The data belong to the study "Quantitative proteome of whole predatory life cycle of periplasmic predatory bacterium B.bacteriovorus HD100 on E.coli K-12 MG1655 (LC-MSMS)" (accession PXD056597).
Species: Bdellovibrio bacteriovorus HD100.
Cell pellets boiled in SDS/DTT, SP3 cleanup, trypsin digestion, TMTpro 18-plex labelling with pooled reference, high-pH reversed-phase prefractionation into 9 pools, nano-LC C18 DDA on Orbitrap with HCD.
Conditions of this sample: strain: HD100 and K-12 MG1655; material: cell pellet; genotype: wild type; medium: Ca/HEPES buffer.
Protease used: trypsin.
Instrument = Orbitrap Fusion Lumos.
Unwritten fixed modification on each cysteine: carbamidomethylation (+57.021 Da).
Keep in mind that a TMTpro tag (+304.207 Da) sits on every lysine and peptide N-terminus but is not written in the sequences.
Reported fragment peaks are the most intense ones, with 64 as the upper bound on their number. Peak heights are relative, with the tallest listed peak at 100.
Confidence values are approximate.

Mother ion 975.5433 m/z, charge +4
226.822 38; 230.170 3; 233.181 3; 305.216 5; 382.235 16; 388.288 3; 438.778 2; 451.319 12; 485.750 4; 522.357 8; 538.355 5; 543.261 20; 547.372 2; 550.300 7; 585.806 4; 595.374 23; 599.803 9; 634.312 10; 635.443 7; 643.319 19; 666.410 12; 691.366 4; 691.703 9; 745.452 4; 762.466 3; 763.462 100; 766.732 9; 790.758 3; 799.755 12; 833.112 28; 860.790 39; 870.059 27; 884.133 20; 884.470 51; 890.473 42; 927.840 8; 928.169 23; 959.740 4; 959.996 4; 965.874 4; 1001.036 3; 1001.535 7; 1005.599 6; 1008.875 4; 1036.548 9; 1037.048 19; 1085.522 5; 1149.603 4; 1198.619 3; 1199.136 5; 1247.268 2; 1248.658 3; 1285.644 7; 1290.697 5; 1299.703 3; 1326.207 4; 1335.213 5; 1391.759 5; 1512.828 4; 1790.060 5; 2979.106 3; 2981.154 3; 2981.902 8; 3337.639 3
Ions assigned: 305.216 = cleaved tag | 382.235 = y5^2 | 438.778 = y6^2 | 451.319 = y1 | 485.750 = b5^2 | 538.355 = y2 | 543.261 = b6^2 | 550.300 = b2 | 595.374 = y3 | 599.803 = b7^2 | 634.312 = b8-H2O^2 | 643.319 = b8^2 | 666.410 = y4 | 691.366 = b13^3 | 745.452 = y5-H2O | 763.462 = y5 | 766.732 = b15^3 | 799.755 = b16^3 | 927.840 = b20^3 | 928.169 = b20^3 isotope | 1001.036 = b12^2 | 1001.535 = b12^2 isotope | 1005.599 = y7 | 1036.548 = b13^2 | 1037.048 = b13^2 isotope | 1085.522 = b6 | 1149.603 = b15^2 | 1198.619 = b7 | 1199.136 = b16^2 | 1248.658 = b17^2 | 1285.644 = b8 | 1290.697 = b18-NH3^2 | 1326.207 = b19-NH3^2
Proposed peptides:
* MNPWHDLSPGEKAPEVVTALIEIPAGSK: 99%
Bonds covered: 18 of 27
From protein: Inorganic pyrophosphatase (ppa, A0A1Z3NBQ6)
Residues: 1-28
Organism: Bdellovibrio bacteriovorus
Neutral mass: 3898.144 Da
Order not fixed by the main ion series: M1-N2, P3-H5, P9-K12, P14-E15, T18-L20